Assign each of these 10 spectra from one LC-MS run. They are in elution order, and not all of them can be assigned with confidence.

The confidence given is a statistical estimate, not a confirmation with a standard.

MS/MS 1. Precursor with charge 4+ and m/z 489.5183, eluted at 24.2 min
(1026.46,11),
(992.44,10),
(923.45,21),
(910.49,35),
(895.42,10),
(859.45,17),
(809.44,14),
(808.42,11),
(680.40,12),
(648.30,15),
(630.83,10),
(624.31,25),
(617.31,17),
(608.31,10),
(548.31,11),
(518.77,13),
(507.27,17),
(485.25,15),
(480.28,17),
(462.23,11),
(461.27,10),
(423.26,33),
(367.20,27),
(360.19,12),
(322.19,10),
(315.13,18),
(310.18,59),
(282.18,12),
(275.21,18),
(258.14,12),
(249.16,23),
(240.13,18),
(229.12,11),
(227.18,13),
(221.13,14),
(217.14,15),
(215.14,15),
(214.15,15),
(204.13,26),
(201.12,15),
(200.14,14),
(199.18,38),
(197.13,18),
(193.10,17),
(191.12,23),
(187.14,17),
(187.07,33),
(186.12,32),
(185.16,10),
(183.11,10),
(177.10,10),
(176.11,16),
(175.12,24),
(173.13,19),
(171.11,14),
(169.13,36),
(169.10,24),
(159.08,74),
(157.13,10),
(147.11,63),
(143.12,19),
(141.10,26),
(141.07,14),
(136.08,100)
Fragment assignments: no ion series assigned
Possible identities: no peptide assigned
Observed mass: 1954.044 Da
Seems to contain ions of: DAQIIDSLM[Oxidation]GEKK (3+), giving y1 147.11, b2 187.07, y2 275.21, b3 315.13, y4 461.27, y5 608.31, y7 808.42, y8 923.45

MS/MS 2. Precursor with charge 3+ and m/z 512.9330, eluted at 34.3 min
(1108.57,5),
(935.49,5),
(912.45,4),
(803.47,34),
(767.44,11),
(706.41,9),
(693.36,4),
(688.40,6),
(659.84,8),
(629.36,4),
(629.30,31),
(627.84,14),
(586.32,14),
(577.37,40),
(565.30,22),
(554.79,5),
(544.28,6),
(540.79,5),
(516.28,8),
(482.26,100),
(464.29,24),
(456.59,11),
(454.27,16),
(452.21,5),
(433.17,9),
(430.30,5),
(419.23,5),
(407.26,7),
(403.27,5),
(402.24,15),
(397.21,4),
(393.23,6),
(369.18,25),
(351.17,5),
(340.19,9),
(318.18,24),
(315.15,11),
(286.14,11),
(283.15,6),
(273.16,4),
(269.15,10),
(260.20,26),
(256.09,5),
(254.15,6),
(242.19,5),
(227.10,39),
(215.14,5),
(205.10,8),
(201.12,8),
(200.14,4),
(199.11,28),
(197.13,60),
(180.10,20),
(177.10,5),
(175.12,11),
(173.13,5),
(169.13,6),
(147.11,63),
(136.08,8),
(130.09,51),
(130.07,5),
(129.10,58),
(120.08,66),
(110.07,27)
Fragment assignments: no ion series assigned
Possible identities: unidentified
Observed mass: 1535.777 Da

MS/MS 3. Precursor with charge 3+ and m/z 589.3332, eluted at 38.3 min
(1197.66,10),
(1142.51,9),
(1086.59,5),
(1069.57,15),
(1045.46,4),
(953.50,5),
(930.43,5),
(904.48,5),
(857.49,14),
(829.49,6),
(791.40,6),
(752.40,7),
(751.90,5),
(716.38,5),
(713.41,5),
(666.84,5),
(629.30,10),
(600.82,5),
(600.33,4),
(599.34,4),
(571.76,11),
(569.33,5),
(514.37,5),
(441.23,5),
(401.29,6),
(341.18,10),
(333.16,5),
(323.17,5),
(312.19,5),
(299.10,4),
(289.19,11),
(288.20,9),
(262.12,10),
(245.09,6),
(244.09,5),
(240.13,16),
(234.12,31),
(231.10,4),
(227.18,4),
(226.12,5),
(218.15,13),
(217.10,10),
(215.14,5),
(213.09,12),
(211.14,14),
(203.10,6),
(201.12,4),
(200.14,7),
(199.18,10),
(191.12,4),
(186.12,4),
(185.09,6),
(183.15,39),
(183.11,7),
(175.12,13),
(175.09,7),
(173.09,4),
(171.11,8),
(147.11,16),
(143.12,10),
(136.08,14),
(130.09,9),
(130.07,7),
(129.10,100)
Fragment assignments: no ion series assigned
Possible identities: unidentified
Observed mass: 1764.978 Da

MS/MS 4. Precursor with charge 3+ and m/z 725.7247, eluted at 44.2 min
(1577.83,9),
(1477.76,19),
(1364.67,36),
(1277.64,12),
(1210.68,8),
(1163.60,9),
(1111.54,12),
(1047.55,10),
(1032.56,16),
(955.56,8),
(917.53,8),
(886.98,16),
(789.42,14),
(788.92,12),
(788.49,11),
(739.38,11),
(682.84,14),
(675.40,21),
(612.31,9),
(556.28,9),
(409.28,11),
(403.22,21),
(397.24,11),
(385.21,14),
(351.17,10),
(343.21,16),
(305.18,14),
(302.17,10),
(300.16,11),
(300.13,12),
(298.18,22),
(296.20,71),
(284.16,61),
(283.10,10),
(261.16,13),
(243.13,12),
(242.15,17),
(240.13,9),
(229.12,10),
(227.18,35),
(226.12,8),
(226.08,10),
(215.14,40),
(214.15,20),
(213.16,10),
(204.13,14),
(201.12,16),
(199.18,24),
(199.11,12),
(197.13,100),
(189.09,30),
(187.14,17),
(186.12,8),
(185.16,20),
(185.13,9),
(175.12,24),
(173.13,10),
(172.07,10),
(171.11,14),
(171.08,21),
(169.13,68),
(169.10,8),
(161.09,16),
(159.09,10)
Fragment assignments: no ion series assigned
Possible identities: unassigned
Observed mass: 2174.152 Da

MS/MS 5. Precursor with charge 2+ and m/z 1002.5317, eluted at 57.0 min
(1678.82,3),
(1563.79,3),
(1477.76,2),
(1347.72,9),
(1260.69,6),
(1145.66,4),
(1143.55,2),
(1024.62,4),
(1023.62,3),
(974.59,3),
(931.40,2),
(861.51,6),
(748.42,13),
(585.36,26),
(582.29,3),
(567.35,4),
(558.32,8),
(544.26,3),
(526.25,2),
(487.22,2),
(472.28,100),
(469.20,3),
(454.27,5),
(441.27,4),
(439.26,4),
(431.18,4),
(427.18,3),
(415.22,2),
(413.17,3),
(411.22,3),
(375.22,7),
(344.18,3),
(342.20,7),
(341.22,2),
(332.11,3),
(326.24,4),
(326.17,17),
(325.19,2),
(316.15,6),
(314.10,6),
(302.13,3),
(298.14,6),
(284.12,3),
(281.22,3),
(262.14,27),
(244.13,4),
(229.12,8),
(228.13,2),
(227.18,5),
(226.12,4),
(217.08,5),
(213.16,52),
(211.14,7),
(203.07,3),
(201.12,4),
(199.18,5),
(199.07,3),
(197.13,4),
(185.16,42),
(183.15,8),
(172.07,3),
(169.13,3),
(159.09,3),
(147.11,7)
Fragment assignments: no ion series assigned
Possible identities: not identified
Observed mass: 2003.049 Da

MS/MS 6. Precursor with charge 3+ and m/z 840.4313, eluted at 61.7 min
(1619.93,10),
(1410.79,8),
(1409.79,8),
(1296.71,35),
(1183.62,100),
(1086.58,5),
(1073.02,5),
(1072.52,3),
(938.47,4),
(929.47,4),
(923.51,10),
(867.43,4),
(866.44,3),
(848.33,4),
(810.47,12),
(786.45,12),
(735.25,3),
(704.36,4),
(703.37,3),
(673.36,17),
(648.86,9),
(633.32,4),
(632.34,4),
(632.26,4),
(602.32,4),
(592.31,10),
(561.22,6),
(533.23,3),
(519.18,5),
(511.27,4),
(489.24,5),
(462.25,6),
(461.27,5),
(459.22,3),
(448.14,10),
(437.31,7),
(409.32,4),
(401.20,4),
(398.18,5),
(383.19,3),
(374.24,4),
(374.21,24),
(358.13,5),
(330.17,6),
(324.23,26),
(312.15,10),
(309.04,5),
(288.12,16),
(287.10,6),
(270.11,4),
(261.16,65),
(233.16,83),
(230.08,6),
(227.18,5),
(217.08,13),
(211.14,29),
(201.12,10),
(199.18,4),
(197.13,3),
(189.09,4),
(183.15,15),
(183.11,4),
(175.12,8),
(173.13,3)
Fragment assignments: {"175.12": "y1 +R", "602.32": "y10²⁺", "201.12": "b2 +TV", "183.11": "b2-H2O", "173.13": "a2"}
Possible identities:
1. TVKLTNPEMAC[Carbamidomethyl]AC[Carbamidomethyl]GILPANFRR, probability 0.45
2. none of these, probability 0.55
Observed mass: 2518.272 Da
Further peaks fit a co-eluting peptide: NDGALGVITDFTDIM[Oxidation]AYAGNTAAAK (3+), giving b2 230.08, b3 287.10, b4 358.13, y5 461.27, y7 632.34, y8 703.37, y9 866.44

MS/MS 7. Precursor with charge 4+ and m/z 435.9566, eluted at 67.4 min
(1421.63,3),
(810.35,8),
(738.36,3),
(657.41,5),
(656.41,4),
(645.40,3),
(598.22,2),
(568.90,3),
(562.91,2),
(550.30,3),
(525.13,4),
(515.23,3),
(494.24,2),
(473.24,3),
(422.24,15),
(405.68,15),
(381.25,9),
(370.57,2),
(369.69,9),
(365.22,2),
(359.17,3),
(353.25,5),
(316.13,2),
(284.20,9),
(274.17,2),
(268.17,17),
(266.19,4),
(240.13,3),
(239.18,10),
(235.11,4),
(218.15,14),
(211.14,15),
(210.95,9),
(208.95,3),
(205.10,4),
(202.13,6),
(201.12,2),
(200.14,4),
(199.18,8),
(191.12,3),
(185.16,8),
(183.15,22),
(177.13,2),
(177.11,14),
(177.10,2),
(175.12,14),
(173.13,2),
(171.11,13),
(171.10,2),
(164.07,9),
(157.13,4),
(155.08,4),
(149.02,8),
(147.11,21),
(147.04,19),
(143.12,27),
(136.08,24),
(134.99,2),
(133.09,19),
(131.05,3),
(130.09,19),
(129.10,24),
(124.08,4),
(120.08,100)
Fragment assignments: no ion series assigned
Possible identities: no reliable match
Observed mass: 1739.797 Da

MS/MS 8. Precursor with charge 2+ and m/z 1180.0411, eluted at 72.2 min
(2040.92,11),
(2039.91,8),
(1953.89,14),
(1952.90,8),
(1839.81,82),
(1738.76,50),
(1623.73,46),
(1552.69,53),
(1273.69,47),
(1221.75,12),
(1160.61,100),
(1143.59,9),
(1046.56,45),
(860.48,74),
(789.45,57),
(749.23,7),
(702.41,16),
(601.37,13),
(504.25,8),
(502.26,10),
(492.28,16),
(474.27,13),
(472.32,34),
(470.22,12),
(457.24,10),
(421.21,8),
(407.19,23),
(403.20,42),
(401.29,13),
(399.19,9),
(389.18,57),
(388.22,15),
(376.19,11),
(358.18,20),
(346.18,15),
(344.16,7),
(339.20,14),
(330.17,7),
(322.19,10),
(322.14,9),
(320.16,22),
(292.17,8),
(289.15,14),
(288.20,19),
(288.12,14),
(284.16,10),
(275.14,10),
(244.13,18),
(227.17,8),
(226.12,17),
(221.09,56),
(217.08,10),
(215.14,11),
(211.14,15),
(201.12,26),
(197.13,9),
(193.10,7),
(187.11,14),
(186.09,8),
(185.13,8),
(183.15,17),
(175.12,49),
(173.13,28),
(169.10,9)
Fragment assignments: no ion series assigned
Possible identities: unidentified
Observed mass: 2358.068 Da

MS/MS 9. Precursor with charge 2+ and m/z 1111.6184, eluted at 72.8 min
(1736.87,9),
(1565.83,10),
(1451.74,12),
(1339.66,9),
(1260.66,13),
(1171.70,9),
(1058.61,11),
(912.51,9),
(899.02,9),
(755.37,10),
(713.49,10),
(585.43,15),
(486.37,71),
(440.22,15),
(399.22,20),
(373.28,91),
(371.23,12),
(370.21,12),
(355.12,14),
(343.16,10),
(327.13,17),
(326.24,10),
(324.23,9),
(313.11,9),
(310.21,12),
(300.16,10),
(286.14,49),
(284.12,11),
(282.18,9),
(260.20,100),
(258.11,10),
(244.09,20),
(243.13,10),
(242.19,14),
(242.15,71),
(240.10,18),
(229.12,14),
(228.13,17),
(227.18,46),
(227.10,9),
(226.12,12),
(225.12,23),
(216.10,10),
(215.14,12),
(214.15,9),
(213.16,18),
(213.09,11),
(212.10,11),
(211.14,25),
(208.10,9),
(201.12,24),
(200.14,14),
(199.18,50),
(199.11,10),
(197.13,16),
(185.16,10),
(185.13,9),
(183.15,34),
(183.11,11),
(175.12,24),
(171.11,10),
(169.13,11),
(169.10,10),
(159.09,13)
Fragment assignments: no ion series assigned
Possible identities: not identified
Observed mass: 2221.222 Da

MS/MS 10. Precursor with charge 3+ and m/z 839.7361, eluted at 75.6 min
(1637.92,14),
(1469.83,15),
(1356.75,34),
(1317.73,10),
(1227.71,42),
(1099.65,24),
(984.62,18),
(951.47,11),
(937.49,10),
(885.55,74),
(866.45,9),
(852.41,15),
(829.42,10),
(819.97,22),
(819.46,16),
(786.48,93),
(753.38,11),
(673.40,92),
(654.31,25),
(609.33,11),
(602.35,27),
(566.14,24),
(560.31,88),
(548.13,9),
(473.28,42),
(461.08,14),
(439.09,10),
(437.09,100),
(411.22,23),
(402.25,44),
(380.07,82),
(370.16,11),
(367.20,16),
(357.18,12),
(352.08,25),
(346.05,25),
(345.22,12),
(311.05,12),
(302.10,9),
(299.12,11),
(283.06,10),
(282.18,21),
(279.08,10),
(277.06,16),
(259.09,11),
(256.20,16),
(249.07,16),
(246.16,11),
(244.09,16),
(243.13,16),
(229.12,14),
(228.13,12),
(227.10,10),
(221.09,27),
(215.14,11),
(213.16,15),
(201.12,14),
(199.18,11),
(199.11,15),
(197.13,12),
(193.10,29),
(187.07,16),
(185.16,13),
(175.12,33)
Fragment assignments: no ion series assigned
Possible identities: no reliable match
Observed mass: 2516.186 Da

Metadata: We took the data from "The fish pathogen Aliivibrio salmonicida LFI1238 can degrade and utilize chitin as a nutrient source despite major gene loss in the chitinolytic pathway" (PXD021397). Organism(s): Aliivibrio salmonicida LFI1238. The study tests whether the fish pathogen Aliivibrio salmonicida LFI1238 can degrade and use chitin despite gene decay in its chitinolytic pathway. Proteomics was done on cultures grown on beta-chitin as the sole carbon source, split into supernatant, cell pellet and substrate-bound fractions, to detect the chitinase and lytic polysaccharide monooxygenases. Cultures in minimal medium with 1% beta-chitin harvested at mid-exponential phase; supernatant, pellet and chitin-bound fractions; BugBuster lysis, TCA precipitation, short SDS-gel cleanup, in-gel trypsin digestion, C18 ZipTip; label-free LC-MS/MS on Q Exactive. Recorded for this sample: strain: LFI1238; medium: minimal medium with 1% beta-chitin as sole carbon source; time: mid-exponential phase. Proteolysis was carried out with trypsin. MS2 spectra: HCD, acquired on Q Exactive.